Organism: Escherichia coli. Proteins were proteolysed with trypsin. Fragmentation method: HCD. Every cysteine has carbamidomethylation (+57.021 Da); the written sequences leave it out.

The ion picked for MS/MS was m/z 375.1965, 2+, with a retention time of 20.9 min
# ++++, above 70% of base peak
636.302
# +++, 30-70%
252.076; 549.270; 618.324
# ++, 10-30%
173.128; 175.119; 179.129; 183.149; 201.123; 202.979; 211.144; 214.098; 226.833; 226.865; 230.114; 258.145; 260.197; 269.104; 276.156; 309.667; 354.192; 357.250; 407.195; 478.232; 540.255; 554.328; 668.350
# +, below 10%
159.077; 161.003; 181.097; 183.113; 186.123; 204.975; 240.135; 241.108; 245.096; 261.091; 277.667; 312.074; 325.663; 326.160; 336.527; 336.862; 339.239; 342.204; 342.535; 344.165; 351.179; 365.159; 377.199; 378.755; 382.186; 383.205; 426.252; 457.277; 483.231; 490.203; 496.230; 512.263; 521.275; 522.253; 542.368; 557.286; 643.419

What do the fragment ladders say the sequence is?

Precursor: m/z 375.1965; charge: 2+; neutral mass: 748.378 Da.

y ions: C-terminus first, starting mass water plus a proton (19.018):
y2 276.156: +257.138 = a gap that fits E + K, or R + T (order open)
y3 407.195: +131.039 = M
y4 478.232: +71.037 = A
y5 549.270: +71.038 = A
y6 636.302: +87.032 = S
MH+ - last y ion: 113.08 = L/I

These singly charged ions give only part of the sequence: LSAAM[gap 257.138]. Any L could be I.

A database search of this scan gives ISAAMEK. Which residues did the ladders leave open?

The gap of 257.138 is EK, calculated 257.138.
Calculated mass 748.379 Da; observed 748.378 Da.

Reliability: confident
Fragment matches:
276.16  y2 +EK
407.20  y3 +M
478.23  y4 +A
549.27  y5 +A
636.30  y6 +S
201.12  b2 +IS
258.15  y2-H2O
183.11  b2-H2O
173.13  a2
230.11  int(SAA)